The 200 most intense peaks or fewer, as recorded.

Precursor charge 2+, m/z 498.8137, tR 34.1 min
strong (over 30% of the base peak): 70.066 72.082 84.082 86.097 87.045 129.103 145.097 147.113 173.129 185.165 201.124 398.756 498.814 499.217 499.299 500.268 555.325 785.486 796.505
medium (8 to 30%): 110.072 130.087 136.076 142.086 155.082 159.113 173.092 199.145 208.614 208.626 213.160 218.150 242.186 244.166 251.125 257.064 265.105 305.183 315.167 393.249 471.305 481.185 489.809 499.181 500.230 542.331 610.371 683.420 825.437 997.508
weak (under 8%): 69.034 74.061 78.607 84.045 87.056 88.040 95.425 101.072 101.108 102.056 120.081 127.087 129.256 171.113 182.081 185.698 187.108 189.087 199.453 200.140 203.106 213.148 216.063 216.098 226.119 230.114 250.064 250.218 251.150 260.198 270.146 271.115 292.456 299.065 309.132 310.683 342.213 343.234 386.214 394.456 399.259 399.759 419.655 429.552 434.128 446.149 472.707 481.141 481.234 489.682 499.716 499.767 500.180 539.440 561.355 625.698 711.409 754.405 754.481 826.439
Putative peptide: SILKHLSAK
Confidence in the match: near certain
Modifications: none
Formula: C45H81N13O12
Error: +0.1 ppm
Explained intensity: 40%
Protein's organism: Homo sapiens
Peak labels:
mz,ion
84.082,imm(K-NH3)
86.097,imm(L/I)
101.108,imm(K)
110.072,imm(H)
129.103,y1-H2O
130.087,y1-NH3
147.113,y1
173.129,a2
200.140,y2-H2O
201.124,b2
218.150,y2
305.183,y3
342.213,y6²⁺
398.756,y7²⁺
399.259,y7²⁺ isotope
399.759,y7²⁺ 2nd isotope
489.809,precursor-H2O²⁺
498.814,precursor²⁺
555.325,y5
561.355,b5-H2O
683.420,y6
796.505,y7

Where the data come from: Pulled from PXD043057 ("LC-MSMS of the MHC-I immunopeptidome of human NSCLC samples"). Species of origin: Homo sapiens. Sample conditions: material: lung tumor tissue; clinical group: non-small cell lung carcinoma; extract: MHC class I immunoprecipitation (W6/32), eluted peptides. The workflow contained no protease digestion step. Measurements were performed with orbitrap as the instrument.